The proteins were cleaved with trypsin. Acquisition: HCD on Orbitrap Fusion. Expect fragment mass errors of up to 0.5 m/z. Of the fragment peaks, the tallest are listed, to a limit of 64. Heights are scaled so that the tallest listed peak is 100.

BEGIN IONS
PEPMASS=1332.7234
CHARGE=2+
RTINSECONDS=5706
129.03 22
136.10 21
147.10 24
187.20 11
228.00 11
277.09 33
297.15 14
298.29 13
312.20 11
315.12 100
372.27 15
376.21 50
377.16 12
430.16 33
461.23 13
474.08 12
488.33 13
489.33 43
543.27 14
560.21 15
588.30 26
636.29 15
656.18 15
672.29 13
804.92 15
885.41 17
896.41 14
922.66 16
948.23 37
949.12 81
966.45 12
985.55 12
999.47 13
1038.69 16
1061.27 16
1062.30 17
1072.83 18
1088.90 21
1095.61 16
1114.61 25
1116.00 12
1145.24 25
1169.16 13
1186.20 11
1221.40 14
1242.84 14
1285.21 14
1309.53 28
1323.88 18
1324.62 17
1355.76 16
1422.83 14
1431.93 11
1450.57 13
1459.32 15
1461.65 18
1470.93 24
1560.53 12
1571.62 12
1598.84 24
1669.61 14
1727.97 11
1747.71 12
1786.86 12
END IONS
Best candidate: LYVLVFTTEKDLQQTTQLLDPAK [99%]
Formula: C122H198N28O38
Mass error: -3.7 ppm
Matched intensity: 46%
Bonds covered: 14 of 22
Observed mass: 2663.432 Da
Order not shown by the fragments: L1-Y2, F6-T8, K10-D11, Q14-T15, T16-L18, P21-A22
Interpreted peaks: 315.12 y(3), 376.21 b(3), 489.33 b(4), 277.09 b(2), 430.16 y(4), 1309.53 b(11), 588.30 b(5), 1145.24 y(20)++, 1114.61 y(10), 147.10 y(1), 1598.84 y(14), 129.03 y(1)-H2O, 136.10 Y immonium, 1323.88 prec-H2O++, 885.41 y(8), 1355.76 y(12), 543.27 y(5), 297.15 y(3)-H2O, 1422.83 b(12), 461.23 a(4), 377.16 b(3) 13C, 1727.97 y(15)